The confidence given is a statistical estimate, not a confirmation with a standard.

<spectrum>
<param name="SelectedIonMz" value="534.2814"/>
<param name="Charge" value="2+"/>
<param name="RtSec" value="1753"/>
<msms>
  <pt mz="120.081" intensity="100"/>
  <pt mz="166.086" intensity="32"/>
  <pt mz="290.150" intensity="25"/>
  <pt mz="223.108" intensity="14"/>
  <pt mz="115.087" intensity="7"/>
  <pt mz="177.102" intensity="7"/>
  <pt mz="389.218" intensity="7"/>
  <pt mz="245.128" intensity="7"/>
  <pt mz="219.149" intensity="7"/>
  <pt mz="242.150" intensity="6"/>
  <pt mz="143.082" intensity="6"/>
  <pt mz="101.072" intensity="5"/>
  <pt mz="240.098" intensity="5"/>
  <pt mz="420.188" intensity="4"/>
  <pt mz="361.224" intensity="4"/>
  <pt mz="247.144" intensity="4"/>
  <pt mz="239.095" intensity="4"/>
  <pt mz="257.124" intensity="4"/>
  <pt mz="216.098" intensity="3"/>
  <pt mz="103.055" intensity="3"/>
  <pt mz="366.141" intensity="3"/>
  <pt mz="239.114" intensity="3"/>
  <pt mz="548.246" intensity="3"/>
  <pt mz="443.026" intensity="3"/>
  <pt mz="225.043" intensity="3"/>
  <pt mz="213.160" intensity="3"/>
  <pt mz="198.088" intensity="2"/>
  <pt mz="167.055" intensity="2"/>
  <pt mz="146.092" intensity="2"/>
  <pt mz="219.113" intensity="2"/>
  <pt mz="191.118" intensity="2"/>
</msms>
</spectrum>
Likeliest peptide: AAFVIQQSGF
Estimated confidence: confident, 98%
Also possible: none in contention
Formula: C50H74N12O14; Calculated mass: 1066.5447 Da; Error: +3.3 ppm; Intensity explained: 85%; Backbone bonds with an ion: 5 of 9; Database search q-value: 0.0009; Protein match: Collagen alpha-1(XII) chain (Col12a1, Q60847); Location: 2446-2455; Neutral mass: 1066.548 Da; Termini: one end was not made by the enzyme; Stretches of unproven order: I5-S8
Marked peaks:
- 101.072: imm Q
- 115.087: a2+
- 120.081: imm F
- 143.082: b2+
- 166.086: y1+
- 191.118: int AF-CO
- 198.088: int QS-H2O
- 213.160: int VI
- 216.098: int QS
- 219.113: int AF
- 219.149: int FV-CO
- 223.108: y2+
- 242.150: int IQ
- 247.144: int FV
- 257.124: int QQ
- 290.150: b3+
- 361.224: a4+
- 389.218: b4+
- 420.188: y4-H2O+
- 548.246: y5-H2O+

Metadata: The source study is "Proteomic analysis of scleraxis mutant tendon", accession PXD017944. The origin of the sample is Mus musculus. The sample: material: plantaris tendon; genotype: wild type; treatment: mechanical overload; time: 14 days overload; extract: 4 M guanidine-HCl soluble fraction. The proteins underwent trypsin digestion. What were the spectra measured on? Q Exactive.